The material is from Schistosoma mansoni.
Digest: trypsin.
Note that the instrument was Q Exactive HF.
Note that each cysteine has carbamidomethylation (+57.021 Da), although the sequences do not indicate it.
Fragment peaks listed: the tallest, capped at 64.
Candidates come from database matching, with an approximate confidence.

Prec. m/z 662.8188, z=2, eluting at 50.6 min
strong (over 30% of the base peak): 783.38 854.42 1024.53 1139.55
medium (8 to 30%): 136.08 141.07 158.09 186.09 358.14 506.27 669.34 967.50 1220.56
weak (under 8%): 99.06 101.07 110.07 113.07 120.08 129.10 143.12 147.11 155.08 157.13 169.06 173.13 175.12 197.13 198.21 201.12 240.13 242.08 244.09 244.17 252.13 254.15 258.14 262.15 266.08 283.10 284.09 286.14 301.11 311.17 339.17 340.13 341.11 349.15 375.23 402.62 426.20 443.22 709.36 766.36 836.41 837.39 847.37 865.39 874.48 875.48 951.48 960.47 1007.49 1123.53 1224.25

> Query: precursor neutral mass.
By the relation M = (m/z − 1.00728) × 2, M is 1323.623 Da.

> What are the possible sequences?
NAN[Deamidated]GIANYMISR
Confidence: 99%

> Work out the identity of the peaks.
136.08 [imm Y], 158.09 [a2], 169.06 [b2-NH3], 173.13 [int IS-CO], 175.12 [y1], 186.09 [b2], 201.12 [int IS], 244.09 [int AN[Deamidated]G], 262.15 [y2], 283.10 [b3-H2O], 284.09 [b3-NH3], 286.14 [int N[Deamidated]GI], 301.11 [b3], 340.13 [b4-H2O], 341.11 [b4-NH3], 349.15 [int ANY], 358.14 [b4], 375.23 [y3], 506.27 [y4], 669.34 [y5], 766.36 [y6-NH3], 783.38 [y6], 836.41 [y7-H2O], 837.39 [y7-NH3], 854.42 [y7], 967.50 [y8], 1007.49 [y9-NH3], 1024.53 [y9], 1139.55 [y10]